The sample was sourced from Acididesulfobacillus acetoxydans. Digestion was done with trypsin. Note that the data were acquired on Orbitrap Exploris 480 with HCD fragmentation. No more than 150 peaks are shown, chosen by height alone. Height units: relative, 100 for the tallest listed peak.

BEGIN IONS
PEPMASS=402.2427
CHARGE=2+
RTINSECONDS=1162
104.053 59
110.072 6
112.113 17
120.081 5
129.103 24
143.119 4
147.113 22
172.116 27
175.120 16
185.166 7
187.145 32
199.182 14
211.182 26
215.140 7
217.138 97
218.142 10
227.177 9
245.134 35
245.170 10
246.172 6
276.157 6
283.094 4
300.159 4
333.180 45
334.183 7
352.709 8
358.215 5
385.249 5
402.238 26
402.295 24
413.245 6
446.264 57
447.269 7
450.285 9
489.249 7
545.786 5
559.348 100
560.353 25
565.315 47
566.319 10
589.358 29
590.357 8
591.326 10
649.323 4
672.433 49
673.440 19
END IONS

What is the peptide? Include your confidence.
MLIIGEK
Certainty: near certain, 99%

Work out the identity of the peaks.
imm(M) 104.05
y1-H2O 129.10
y1 147.11
int LI-CO 199.18
a2 217.14
a2 isotope 218.14
int LI 227.18
b2 245.13
y2 276.16
int IGE 300.16
y3 333.18
y3 isotope 334.18
b3 358.22
precursor^2+ 402.24
int IIGE 413.25
y4 446.26
y4 isotope 447.27
y5 559.35
y5 isotope 560.35
y6 672.43
y6 isotope 673.44

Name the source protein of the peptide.
Pterin binding enzyme (DEACI_1429, A0A8S0XB51), residues 1 to 7.